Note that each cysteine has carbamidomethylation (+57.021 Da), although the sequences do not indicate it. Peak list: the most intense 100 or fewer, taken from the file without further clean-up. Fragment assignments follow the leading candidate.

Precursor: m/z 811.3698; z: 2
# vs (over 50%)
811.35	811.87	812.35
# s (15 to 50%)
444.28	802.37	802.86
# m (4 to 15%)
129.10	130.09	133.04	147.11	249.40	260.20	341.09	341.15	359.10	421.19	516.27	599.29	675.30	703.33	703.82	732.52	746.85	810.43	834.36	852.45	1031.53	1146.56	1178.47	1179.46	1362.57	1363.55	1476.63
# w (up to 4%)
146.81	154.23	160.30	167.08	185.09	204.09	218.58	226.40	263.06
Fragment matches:
  147.11 y1 +K
  260.20 y2 +L
  444.28 y4 +PS
  1031.53 y9
  516.27 y9²⁺
  1146.56 y10 +D
  703.33 y12²⁺ +CV
  746.85 y13²⁺ +S
  834.36 b7
  1178.47 b10 +PSC
  1362.57 b12 +PS
  129.10 y1-H2O
  130.09 y1-NH3
  359.10 b3-H2O
  802.37 prec-H2O²⁺
  802.86 prec-NH3²⁺
  167.08 internal PS-H2O
  185.09 internal PS
  133.04 immonium C(cam)
Likeliest peptide: ESCVDSRPSCPSLK
ID confidence: high, 99%
Modified residues: only the fixed ones
Calculated mass: 1620.7236 Da
Precursor error: +0.9 ppm
Explained intensity: 33%
Specificity: one end was not made by the enzyme
Stretches of unproven order: C3-V4, S6-R7, P8-C10, P11-S12

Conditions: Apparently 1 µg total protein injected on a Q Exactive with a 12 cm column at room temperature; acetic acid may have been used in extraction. Peptides were generated by digestion with trypsin. The fragmentation method was HCD.